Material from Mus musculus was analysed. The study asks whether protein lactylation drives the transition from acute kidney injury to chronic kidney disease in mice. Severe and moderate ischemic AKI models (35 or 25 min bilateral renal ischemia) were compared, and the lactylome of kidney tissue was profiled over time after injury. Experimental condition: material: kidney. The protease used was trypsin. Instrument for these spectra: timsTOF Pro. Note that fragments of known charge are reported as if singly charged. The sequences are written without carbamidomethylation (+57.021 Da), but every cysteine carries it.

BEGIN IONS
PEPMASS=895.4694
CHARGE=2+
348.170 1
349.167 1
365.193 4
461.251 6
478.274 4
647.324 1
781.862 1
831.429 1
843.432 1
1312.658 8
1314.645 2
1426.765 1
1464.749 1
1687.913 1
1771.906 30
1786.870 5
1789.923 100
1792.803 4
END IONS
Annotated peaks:
m/z 1312.658: y10
m/z 831.429: y13^2 +HVI
m/z 365.193: b3 +QHV
m/z 478.274: b4 +I
m/z 348.170: b3-17
m/z 461.251: b4-17
m/z 1789.923: parent
Peptide call: QHVIPGMFK[hydroxyisobutyryl]EVYQK, probability 30%; QHVIPGMFKEVYQK[hydroxyisobutyryl], probability 5%
Neutral mass: 1788.924 Da